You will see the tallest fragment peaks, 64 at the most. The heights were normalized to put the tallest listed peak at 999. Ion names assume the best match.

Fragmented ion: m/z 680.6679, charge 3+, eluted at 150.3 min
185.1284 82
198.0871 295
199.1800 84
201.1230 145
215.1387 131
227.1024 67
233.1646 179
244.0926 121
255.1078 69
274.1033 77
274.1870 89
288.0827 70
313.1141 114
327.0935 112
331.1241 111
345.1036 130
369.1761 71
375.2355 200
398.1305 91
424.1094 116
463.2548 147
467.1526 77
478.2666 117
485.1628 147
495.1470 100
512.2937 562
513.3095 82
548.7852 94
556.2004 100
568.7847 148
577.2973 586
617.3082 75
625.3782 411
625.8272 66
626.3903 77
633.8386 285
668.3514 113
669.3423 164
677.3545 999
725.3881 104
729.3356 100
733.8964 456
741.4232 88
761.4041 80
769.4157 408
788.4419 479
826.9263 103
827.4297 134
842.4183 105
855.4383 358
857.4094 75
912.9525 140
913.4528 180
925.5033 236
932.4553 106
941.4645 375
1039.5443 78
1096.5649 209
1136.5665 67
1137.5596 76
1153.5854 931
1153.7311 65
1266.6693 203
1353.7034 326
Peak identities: y2+ = 274.19, y3+ = 375.24, y4+ = 512.29, y5+ = 625.38, y6+ = 788.44, y7+ = 925.50, y7++ = 463.25, y8+ = 1039.54, y9+ = 1096.56, y9++ = 548.79, y10+ = 1153.59, y10++ = 577.30, y11+ = 1266.67, y11++ = 633.84, y12+ = 1353.70, y12++ = 677.35, y13++ = 733.90, y14++ = 769.42, y15++ = 826.93, y16++ = 855.44, y17++ = 912.95, y18++ = 941.46, b4+ = 331.12, y10-NH3+ = 1136.57, y10-NH3++ = 568.78, y12-H2O++ = 668.35, y13-NH3++ = 725.39, y18-H2O++ = 932.46, b3-H2O+ = 198.09, b4-H2O+ = 313.11, b6-H2O+ = 485.16, b7-H2O+ = 556.20, internal-AL = 185.13, internal-LS = 201.12, internal-GDA = 244.09, internal-TGD = 274.10, internal-DGD = 288.08, internal-GDGD = 345.10, y15++ M+1 = 827.43, y17++ M+1 = 913.45
Best match: GTGDGDALSIGGNHYIHTVR [firm, 99%]
Chemical formula: C86H134N28O30 | Error: -0.1 ppm | Backbone bonds with an ion: 17 of 19 | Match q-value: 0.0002 | Peptide ends: one end was not made by the enzyme | Stretches of unproven order: G1-T2, V19-R20

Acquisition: The sample was obtained from Chlorobaculum tepidum TLS. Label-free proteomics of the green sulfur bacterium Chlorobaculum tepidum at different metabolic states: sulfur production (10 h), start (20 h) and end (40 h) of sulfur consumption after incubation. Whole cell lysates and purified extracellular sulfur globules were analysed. Recorded for this sample: material: whole cell lysate; time: 20 hours post incubation. Digestion was done with trypsin. For these spectra the fragmentation method was HCD.